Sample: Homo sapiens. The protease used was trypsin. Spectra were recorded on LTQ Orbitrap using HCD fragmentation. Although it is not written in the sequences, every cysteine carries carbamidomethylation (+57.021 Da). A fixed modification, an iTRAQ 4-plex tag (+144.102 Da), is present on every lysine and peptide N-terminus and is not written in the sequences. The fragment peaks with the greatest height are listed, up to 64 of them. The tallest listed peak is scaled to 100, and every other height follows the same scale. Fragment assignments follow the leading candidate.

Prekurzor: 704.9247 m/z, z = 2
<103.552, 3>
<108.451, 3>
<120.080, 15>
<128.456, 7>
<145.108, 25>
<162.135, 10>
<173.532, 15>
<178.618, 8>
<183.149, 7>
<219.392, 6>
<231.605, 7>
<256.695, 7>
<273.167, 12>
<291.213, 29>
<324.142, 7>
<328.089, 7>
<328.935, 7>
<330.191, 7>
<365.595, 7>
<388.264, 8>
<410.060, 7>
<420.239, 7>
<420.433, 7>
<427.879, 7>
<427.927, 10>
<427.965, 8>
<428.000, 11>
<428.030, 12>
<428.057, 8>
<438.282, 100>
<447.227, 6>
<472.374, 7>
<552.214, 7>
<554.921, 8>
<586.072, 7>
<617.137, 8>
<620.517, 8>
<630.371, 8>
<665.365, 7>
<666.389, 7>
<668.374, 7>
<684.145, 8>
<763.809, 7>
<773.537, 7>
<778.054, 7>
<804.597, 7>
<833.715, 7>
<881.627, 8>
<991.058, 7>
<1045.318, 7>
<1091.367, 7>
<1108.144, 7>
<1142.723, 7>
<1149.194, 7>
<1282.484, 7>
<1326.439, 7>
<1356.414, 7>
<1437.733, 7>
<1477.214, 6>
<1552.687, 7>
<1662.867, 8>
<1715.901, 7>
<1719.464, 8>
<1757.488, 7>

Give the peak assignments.
291.213,y1
438.282,y2
666.389,y4
273.167,b1
420.239,b2
630.371,b4
120.080,immonium F
145.108,whole tag

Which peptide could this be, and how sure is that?
QFPILLDFK (confidence 99%)

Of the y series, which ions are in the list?
y1, y2 and y4.